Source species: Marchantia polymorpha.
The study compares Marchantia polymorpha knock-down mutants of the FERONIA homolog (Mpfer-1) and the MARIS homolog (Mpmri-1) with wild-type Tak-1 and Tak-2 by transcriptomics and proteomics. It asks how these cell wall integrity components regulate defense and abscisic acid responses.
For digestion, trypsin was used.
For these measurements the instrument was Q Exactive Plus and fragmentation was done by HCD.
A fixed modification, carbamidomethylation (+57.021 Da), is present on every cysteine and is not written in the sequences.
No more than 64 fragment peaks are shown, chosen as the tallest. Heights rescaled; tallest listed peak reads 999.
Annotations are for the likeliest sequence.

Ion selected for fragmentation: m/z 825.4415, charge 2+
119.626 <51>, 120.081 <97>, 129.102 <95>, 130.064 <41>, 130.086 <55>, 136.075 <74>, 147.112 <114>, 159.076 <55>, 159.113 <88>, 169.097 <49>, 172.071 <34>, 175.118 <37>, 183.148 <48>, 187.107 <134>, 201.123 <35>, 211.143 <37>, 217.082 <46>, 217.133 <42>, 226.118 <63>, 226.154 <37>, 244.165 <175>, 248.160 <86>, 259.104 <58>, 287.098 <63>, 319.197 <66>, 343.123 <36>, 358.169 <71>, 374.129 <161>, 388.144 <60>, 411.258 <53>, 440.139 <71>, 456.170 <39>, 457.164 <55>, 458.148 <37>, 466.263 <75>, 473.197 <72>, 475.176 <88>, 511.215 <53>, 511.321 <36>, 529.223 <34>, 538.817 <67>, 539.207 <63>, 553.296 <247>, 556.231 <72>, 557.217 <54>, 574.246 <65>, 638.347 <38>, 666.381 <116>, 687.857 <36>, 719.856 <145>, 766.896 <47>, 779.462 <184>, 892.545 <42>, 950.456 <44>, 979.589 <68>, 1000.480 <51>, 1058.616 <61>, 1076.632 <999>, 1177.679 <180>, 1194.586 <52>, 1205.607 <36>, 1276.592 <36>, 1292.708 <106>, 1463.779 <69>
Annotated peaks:
m/z 147.112: y1 +K
m/z 248.160: y2 +T
m/z 319.197: y3 +A
m/z 466.263: y4 +F
m/z 553.296: y5 +S
m/z 666.381: y6 +I
m/z 779.462: y7 +L
m/z 892.545: y8 +I
m/z 979.589: y9 +S
m/z 1076.632: y10 +P
m/z 538.817: y10++
m/z 1177.679: y11 +T
m/z 1292.708: y12 +D
m/z 1463.779: y14 +GN
m/z 187.107: b2 +VS
m/z 358.169: b4 +GN
m/z 473.197: b5 +D
m/z 574.246: b6 +T
m/z 129.102: y1-H2O
m/z 130.086: y1-NH3
m/z 1058.616: y10-H2O
m/z 638.347: y12-NH3++
m/z 766.896: y15-H2O++
m/z 169.097: b2-H2O
m/z 226.118: b3-H2O
m/z 456.170: b5-NH3
m/z 556.231: b6-H2O
m/z 557.217: b6-NH3
m/z 159.113: a2
m/z 172.071: internal GN
m/z 201.123: internal SI
m/z 217.082: internal DT
m/z 259.104: internal SGN
m/z 287.098: internal GND
m/z 374.129: internal SGND
m/z 388.144: internal GNDT
m/z 411.258: internal PSIL
m/z 120.081: imm(F)
Candidates:
#1 VSGNDTPSILISFATK (confidence 99%)
Modifications: none
Calculated mass: 1648.8672 Da
Precursor error: +0.8 ppm
Matched intensity: 73%
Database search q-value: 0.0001
Observed mass: 1648.868 Da